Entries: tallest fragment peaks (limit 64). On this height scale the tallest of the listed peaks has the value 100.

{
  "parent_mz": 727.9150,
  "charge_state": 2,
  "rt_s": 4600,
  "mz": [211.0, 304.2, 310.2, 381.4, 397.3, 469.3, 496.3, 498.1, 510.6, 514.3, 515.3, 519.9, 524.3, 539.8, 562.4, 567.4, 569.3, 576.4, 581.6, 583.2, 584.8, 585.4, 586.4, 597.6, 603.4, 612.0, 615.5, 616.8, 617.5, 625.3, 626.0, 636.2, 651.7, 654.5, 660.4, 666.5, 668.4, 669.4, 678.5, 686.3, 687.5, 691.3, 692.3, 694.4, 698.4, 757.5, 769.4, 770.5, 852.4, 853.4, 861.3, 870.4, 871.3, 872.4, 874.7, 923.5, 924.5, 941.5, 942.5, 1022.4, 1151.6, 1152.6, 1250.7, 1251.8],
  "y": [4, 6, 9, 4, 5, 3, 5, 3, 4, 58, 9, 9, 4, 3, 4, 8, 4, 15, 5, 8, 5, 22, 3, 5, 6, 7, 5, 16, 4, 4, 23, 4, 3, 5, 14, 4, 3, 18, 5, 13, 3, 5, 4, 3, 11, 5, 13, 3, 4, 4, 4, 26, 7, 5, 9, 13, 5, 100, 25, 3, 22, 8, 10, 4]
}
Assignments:
304.2,y3 +VSV
514.3,y5 +PI
585.4,y6 +A
686.3,y7 +T
757.5,y8 +A
583.2,b6
698.4,b7 +D
769.4,b8 +A
870.4,b9 +T
941.5,b10 +A
519.9,b11^2 +P
1151.6,b12 +I
576.4,b12^2
1250.7,b13 +V
626.0,b13^2
669.4,b14^2 +S
496.3,y5-H2O
668.4,y7-H2O
852.4,b9-H2O
923.5,b10-H2O
567.4,b12-H2O^2 or y6-H2O
515.3,y5 iso1
586.4,y6 iso1
770.5,b8 iso1
871.3,b9 iso1
942.5,b10 iso1
1152.6,b12 iso1
1251.8,b13 iso1
Proposed peptides:
  ALAKAQDATAPIVSV	confident, 99%
Explained intensity: 71%
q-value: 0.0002
Source protein: mRNA export protein 33 (mep33, Q9USV4)
Location: 278-292
Taxon: Schizosaccharomyces pombe
Precursor neutral mass: 1453.815 Da

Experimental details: Material from Schizosaccharomyces pombe OY26 was analysed. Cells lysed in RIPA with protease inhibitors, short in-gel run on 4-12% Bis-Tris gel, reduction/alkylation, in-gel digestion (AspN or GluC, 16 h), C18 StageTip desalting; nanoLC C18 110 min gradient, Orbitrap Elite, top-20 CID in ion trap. Sample conditions: strain: oy26; material: whole cell lysate; extract: in-gel digest with GluC. The protein sample was treated with Glu-C for digestion. Peptides were fragmented with CID and the spectra were recorded on LTQ Orbitrap Elite. Fragments were measured at unit resolution, so match them within 0.5 m/z.